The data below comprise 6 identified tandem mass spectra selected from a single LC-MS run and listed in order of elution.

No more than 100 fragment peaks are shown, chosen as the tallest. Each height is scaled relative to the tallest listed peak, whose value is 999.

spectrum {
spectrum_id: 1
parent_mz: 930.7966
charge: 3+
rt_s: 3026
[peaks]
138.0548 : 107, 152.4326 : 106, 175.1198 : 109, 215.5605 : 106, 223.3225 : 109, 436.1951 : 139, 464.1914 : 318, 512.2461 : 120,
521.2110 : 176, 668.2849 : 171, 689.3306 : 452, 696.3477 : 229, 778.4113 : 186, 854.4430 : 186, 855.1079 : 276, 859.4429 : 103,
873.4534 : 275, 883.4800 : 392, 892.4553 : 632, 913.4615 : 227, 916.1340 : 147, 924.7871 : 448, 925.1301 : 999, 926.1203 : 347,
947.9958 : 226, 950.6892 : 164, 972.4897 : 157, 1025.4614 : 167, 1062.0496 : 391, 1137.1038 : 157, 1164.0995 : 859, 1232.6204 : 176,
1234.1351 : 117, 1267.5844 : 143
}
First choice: DGGPHGFTQQPLRPNLVETSC(+57.02)PNIR - 0.90
Calculated mass: 2789.3667 Da
Species: Mus musculus
Residues the ladder does not order: T8-Q10, P11-L12, P14-E18, T19-I24
Matched peaks: 925.1301 is p-NH3+++, 1164.0995 is y20++, 892.4553 is y24+++, 924.7871 is p-H2O+++, 883.4800 is y15++, 1062.0496 is y18++, 464.1914 is b5, 873.4534 is y23+++, 696.3477 is b13++, 854.4430 is y22+++, 778.4113 is y13++, 1232.6204 is y21++, 521.2110 is b6, 668.2849 is b7, 1025.4614 is b10, 972.4897 is b18++, 436.1951 is a5, 175.1198 is y1

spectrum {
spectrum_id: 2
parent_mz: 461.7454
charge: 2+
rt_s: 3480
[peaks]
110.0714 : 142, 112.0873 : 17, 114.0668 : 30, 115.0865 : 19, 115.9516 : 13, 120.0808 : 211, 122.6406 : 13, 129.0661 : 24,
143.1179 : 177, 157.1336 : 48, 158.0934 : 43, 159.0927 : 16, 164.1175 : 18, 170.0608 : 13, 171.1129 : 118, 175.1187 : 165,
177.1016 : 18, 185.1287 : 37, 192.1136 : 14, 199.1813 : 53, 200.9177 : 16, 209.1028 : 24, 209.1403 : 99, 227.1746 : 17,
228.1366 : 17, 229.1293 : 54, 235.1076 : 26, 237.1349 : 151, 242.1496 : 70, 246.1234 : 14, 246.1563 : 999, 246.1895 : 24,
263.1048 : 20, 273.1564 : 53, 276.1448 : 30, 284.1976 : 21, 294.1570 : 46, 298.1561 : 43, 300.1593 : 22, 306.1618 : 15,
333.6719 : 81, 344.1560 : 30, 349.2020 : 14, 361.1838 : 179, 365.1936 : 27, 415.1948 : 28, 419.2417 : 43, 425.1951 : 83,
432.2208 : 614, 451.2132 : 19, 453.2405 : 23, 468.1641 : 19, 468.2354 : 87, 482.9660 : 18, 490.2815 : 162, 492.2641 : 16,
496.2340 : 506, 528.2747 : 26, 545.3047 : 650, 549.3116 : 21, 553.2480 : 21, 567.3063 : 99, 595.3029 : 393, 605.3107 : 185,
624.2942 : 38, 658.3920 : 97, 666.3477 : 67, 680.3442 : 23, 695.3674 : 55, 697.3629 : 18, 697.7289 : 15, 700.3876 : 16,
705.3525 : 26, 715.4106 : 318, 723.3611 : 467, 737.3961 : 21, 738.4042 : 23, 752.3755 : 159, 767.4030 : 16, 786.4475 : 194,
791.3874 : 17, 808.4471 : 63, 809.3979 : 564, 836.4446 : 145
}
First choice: IGFDAIMR - 0.99
Calculated mass: 921.4742 Da
Species: Mus musculus
Residues the ladder does not order: none
Matched peaks: 809.3979 is y7, 120.0808 is imm F, 605.3107 is y5, 143.1179 is a2, 175.1187 is y1, 490.2815 is y4, 752.3755 is y6, 171.1129 is b2, 158.0934 is y1-NH3, 419.2417 is y3, 415.1948 is b4-H2O, 112.0873 is imm R-NH3, 791.3874 is y7-H2O, 306.1618 is y2
Probable co-eluting peptide: HVGMAVAGLLADAR/3 at m/z 460.92, with 237.1349 is b2, 246.1563 is y2, 294.1570 is b3, 361.1838 is y3, 425.1951 is b4, 432.2208 is y4, 496.2340 is b5, 545.3047 is y5, 595.3029 is b6, 658.3920 is y6, 715.4106 is y7, 723.3611 is b8, 786.4475 is y8, 836.4446 is b9

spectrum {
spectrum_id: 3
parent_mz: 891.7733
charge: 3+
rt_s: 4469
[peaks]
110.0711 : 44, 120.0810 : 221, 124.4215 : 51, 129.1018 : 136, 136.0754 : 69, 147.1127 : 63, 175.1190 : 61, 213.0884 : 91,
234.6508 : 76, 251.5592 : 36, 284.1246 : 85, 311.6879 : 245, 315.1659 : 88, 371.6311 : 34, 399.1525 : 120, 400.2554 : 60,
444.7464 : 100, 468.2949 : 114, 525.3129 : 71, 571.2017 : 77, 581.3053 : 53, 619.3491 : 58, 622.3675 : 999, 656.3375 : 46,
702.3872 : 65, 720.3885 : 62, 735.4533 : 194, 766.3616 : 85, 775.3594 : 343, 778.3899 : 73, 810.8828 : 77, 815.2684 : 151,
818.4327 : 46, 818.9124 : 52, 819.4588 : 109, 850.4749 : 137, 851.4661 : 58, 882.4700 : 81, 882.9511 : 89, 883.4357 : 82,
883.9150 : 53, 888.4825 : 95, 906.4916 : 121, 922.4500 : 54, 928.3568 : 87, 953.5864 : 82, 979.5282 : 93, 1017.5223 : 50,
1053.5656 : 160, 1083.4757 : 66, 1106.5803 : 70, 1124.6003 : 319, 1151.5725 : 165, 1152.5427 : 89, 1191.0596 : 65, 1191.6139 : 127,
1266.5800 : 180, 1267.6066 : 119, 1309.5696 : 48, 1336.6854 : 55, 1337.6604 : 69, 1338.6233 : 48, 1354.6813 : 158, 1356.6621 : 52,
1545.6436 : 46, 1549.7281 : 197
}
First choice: KYVDLTVSFAPDADGDEDLPGPPVR - 0.99
Calculated mass: 2672.2970 Da
Species: Mus musculus
Residues the ladder does not order: K1-L5, P11-D12, G15-D16, P22-V24
Matched peaks: 622.3675 is y6, 775.3594 is y15++, 1124.6003 is b10, 311.6879 is y6++, 120.0810 is imm F, 1549.7281 is y15, 735.4533 is y7, 1266.5800 is y12, 1151.5725 is y11, 1053.5656 is b9, 850.4749 is y8, 906.4916 is b8, 399.1525 is internal-PDAD, 468.2949 is y4, 819.4588 is b7, 444.7464 is b8-H2O++, 888.4825 is b8-H2O, 979.5282 is y9, 213.0884 is internal-PD, 284.1246 is internal-APD, 766.3616 is y15-H2O++, 571.2017 is internal-PDADGD, 810.8828 is y16++, 234.6508 is y4++, 525.3129 is y5, 1106.5803 is b10-H2O, 136.0754 is imm Y, 702.3872 is b6-H2O, 720.3885 is b6, 175.1190 is y1, 619.3491 is b5, 1336.6854 is b12

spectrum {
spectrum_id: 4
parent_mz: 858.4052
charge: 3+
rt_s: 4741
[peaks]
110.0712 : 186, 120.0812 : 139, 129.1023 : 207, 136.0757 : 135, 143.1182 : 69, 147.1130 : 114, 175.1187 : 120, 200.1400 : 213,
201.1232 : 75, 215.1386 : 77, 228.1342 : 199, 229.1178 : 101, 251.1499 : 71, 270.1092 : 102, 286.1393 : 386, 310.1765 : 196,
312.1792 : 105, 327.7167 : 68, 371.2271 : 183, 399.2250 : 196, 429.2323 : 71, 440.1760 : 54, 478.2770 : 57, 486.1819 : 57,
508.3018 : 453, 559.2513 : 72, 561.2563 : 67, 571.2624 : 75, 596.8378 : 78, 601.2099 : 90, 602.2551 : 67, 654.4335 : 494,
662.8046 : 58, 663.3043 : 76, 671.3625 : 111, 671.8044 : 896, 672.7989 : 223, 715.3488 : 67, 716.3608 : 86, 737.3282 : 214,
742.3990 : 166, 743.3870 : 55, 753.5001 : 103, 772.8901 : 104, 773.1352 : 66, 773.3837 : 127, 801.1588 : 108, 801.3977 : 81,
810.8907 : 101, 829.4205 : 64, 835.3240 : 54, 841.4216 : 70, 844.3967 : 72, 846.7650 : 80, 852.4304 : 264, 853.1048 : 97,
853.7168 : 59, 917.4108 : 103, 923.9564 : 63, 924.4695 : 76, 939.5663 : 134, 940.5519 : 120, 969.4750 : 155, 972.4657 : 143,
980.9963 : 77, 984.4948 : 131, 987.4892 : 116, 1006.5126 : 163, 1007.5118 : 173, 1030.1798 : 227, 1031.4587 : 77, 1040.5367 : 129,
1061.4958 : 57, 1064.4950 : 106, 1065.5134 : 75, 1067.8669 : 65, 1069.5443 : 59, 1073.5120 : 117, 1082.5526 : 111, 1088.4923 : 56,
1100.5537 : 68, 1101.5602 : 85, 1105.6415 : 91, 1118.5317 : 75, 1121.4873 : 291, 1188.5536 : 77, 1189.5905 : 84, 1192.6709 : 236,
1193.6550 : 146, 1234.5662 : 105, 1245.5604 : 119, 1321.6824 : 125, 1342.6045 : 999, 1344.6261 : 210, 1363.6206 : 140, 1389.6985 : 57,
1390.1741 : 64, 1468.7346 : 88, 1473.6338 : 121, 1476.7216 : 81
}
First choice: LDGLLC(+57.02)DVTLMPGDTDDAYPVHR - 0.99
Calculated mass: 2572.1938 Da
Species: Mus musculus
Residues the ladder does not order: L1-D2, C6-V8, G13-D14, P20-V21
Matched peaks: 1342.6045 is y12, 671.8044 is y12++, 508.3018 is y4, 286.1393 is b3, 737.3282 is y13++, 399.2250 is b4, 110.0712 is imm H, 371.2271 is a4, 742.3990 is y6, 969.4750 is b9-H2O, 972.4657 is y8, 136.0757 is imm Y, 1473.6338 is y13, 175.1187 is y1, 1245.5604 is y11, 1073.5120 is y9, 987.4892 is b9, 671.3625 is y5, 1082.5526 is b10-H2O, 312.1792 is y2, 270.1092 is internal-PGD, 229.1178 is b2, 601.2099 is internal-PGDTDD, 1101.5602 is b10 isotope, 1031.4587 is y18++, 663.3043 is y12-NH3++, 201.1232 is a2, 844.3967 is y15++, 429.2323 is internal-DVTL, 1100.5537 is b10, 662.8046 is y12-H2O++, 486.1819 is internal-PGDTD

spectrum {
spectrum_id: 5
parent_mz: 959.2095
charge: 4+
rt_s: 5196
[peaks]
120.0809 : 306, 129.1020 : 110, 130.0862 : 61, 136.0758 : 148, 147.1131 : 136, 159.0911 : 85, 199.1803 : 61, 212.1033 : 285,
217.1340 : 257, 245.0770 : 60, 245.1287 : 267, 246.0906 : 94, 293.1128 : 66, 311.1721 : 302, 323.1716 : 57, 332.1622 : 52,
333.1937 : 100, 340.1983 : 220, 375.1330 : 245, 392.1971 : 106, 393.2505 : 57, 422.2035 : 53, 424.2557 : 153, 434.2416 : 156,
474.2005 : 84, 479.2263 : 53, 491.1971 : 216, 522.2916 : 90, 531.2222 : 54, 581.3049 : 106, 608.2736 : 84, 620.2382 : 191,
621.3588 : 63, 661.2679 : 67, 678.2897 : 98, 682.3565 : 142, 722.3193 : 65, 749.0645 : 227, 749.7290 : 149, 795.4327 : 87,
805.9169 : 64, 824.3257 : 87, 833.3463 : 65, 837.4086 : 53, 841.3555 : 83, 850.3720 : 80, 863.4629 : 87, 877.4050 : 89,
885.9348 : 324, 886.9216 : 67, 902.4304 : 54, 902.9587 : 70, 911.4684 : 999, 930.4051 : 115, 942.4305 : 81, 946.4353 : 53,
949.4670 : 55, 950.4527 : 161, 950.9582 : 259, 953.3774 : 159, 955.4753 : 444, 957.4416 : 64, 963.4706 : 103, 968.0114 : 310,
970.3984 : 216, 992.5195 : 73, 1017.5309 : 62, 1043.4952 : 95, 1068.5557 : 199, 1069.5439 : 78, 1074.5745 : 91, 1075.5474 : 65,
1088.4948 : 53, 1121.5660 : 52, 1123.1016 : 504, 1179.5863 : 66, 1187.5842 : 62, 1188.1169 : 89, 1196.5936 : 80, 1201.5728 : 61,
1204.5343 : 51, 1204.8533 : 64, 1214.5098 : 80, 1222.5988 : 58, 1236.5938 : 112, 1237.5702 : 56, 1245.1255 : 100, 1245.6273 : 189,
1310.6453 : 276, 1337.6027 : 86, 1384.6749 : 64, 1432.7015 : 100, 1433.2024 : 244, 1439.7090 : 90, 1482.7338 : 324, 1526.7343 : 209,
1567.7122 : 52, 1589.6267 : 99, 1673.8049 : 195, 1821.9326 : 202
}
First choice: MNEVGFYEPFMDEPNVIPNKPYTEEELVEFVK - 0.99
Calculated mass: 3832.7892 Da
Species: Mus musculus
Residues the ladder does not order: M1-N2, P9-F10, D12-E13, P18-N19, P21-T23, E25-L27, F30-V31
Matched peaks: 911.4684 is y15++, 1123.1016 is y19++, 955.4753 is y24+++, 1482.7338 is y12, 968.0114 is y16++, 120.0809 is imm F, 311.1721 is internal-PNV, 212.1033 is internal-PN, 1310.6453 is y22++, 245.1287 is internal-PF, 217.1340 is internal-PF-CO, 375.1330 is b3, 1433.2024 is y24++ isotope, 749.0645 is y19+++, 340.1983 is internal-PNK, 970.3984 is b8, 491.1971 is internal-PFMD, 1821.9326 is y15, 620.2382 is internal-PFMDE, 1245.6273 is y21++ isotope, 953.3774 is b8-NH3, 424.2557 is internal-PNVI, 136.0758 is imm Y, 147.1131 is y1, 1236.5938 is y21-NH3++, 129.1020 is y1-H2O, 1432.7015 is y24++, 1245.1255 is y21++, 1589.6267 is b13, 678.2897 is b6, 246.0906 is b2, 1074.5745 is y18++, 522.2916 is y4, 824.3257 is b7-NH3, 474.2005 is b4, 841.3555 is b7, 1214.5098 is b10, 992.5195 is y8, 902.9587 is y15-NH3++, 661.2679 is b6-NH3, 293.1128 is internal-YE, 805.9169 is y13++, 621.3588 is y5, 1017.5309 is y17++, 130.0862 is y1-NH3, 245.0770 is internal-DE, 393.2505 is y3, 531.2222 is b5, 1121.5660 is y9

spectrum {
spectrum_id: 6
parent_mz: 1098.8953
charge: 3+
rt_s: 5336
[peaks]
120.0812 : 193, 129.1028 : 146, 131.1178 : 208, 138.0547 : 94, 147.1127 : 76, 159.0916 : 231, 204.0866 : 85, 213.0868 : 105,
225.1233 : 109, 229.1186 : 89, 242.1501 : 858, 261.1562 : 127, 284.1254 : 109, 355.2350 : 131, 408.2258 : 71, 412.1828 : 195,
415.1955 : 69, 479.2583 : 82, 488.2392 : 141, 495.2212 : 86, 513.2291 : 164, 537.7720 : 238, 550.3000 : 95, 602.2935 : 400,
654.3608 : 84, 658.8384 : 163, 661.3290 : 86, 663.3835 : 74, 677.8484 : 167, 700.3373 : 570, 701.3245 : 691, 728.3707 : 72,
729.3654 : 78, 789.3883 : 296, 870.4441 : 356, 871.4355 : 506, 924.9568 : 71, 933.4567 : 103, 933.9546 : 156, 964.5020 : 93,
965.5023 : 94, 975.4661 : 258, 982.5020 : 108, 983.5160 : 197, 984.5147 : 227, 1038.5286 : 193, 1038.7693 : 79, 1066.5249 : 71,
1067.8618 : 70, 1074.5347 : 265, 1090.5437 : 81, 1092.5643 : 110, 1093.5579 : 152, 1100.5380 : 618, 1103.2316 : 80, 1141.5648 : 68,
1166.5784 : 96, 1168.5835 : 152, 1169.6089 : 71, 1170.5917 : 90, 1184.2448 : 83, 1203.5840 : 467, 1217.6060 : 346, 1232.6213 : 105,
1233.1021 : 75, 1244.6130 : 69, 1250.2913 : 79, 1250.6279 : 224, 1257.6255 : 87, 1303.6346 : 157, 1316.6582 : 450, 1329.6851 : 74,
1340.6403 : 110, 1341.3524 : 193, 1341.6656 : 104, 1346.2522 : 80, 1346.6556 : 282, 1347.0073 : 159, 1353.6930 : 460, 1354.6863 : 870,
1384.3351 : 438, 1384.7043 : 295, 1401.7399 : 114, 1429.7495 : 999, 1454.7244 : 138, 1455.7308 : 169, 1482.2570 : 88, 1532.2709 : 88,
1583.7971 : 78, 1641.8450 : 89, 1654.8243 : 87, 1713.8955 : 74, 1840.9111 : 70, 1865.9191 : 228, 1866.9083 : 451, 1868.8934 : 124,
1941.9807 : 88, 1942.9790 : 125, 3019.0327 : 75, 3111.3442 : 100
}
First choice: REEFVQWVELLPDAQTPSWLGLPNNAER - 0.99
Calculated mass: 3293.6469 Da
Species: Mus musculus
Residues the ladder does not order: R1-E3, F4-V5, P12-D13, A14-Q15, P17-S18, G21-L22, P23-R28
Matched peaks: 1429.7495 is b11, 700.3373 is y6, 1203.5840 is b9, 1353.6930 is y12, 1866.9083 is y17 isotope, 1316.6582 is b10, 602.2935 is b9++, 870.4441 is y8, 789.3883 is b6, 1074.5347 is b8, 975.4661 is b7, 537.7720 is b8++, 159.0916 is imm W, 1865.9191 is y17, 984.5147 is y9 isotope, 983.5160 is y9, 412.1828 is internal-PDAQ, 120.0812 is imm F, 1455.7308 is y13 isotope, 513.2291 is internal-PDAQT, 658.8384 is b10++, 933.9546 is y17++ isotope, 488.2392 is b7++, 1454.7244 is y13, 1942.9790 is b16 isotope, 284.1254 is internal-PDA, 1232.6213 is b21-H2O++, 933.4567 is y17++, 965.5023 is y9-H2O, 1641.8450 is b13, 1941.9807 is b16, 661.3290 is b5, 654.3608 is internal-PSWLGL, 1233.1021 is b21-NH3++, 1169.6089 is y10, 924.9568 is y17-NH3++, 1840.9111 is b15, 415.1955 is b3

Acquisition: Species sampled: Mus musculus. The sample: material: primary myoblasts; genotype: floxed control (Tnf flox); time: 2 days differentiation; extract: cytoplasmic protein fraction. Digested with trypsin. Tandem mass spectra were obtained on Orbitrap Exploris 480 by means of HCD fragmentation.